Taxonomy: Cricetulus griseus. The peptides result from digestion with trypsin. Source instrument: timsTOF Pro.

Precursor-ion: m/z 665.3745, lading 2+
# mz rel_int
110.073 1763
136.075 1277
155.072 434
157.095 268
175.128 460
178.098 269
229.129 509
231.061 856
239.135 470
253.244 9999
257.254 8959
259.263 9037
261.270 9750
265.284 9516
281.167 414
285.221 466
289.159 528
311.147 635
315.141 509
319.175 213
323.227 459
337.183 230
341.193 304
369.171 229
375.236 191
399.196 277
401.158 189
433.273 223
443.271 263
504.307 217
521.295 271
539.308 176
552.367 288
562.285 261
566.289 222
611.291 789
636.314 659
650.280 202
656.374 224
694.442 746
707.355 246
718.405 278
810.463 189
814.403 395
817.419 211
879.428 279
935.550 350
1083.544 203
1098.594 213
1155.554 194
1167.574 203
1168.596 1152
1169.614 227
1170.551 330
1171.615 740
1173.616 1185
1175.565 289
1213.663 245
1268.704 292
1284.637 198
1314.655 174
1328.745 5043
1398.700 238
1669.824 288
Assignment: [TMTpro]-DESAATK[TMTpro]
Certainty: 0.90
Monoisotopic mass: 1328.7433 Da; Precursor mass error: -6.6 ppm; Measured neutral mass: 1328.734 Da; Residues the ladder does not order: D1-S3
Ions assigned: 521.30 a2, 552.37 y2, 636.31 b3, 656.37 prec-H2O^2, 694.44 y4, 707.36 b4, 879.43 b6